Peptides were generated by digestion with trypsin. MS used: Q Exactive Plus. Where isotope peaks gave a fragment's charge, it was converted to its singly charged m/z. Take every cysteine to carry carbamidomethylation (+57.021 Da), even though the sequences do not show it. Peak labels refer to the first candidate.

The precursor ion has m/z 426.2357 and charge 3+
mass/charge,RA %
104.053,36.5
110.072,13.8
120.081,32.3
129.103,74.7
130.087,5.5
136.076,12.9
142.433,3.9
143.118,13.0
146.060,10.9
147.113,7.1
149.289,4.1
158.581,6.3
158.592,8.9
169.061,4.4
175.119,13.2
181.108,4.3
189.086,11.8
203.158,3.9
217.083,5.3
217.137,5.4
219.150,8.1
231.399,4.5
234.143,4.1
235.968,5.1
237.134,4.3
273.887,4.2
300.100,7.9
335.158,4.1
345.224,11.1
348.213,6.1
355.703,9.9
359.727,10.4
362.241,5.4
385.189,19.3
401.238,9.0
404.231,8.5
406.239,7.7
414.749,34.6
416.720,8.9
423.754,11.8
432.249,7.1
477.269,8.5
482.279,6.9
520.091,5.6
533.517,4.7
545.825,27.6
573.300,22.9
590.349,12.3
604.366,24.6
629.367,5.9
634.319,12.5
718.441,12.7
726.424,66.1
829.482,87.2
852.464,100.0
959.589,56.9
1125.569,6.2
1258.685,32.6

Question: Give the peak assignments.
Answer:
mz,ion
104.05,imm. M
129.10,y1-18
130.09,y1-17
147.11,y1
169.06,b2-18
234.14,y2
300.10,b3-18
359.73,y6^2
362.24,y3
414.75,y7-18^2
423.75,y7^2
477.27,y4
545.83,y9^2
590.35,y5
718.44,y6
829.48,y7-17
959.59,y8

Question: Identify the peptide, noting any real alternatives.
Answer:
* EGMIQKIDKSK (99%)

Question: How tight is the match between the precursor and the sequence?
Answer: We calculate m/z 426.2358, so the error is -0.3 ppm.

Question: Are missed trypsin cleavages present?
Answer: Yes; the enzyme missed 2, after K6 and K9.

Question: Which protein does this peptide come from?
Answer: Spermidine/putrescine-binding periplasmic protein (potD, P0AFK9), residues 93 to 103.

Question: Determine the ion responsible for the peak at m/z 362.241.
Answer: Identity of m/z 362.241: y3 - the last 3 residues (KSK), charge 1+.